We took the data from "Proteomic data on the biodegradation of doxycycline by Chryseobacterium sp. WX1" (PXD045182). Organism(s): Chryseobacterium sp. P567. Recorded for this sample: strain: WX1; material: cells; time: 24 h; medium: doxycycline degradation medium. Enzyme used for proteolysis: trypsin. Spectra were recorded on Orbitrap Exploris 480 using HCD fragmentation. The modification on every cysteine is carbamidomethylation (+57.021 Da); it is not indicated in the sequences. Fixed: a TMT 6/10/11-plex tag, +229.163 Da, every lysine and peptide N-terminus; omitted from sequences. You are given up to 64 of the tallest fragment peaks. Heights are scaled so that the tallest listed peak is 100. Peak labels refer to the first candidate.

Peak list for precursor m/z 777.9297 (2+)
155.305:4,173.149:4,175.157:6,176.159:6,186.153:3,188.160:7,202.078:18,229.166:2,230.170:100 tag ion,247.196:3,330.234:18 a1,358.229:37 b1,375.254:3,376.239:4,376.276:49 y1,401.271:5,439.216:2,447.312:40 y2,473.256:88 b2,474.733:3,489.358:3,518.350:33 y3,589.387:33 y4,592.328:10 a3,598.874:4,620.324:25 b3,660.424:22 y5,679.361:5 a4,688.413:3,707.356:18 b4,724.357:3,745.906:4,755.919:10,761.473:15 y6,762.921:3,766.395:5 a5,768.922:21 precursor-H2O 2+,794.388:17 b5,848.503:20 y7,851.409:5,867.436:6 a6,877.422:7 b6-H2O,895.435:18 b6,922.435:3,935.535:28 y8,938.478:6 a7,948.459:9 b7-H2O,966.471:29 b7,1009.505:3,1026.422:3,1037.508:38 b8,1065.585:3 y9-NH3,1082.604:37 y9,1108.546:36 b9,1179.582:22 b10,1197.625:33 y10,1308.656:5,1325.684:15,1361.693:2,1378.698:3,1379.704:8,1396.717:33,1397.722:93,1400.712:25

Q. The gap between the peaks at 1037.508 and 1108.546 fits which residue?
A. The difference is 71.038, which corresponds to alanine (A), residue mass 71.037.

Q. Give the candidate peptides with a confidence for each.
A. QDFSSTAAAAK [99%]

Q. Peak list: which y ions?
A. y1, y2, y3, y4, y5, y6, y7, y8, y9 and y10.

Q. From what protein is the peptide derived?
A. Bifunctional chorismate mutase/prephenate dehydratase (AOB46_05495, A0A0N0ZWS3, Chryseobacterium indologenes), residues 124 to 134 (shared; other genes: 2).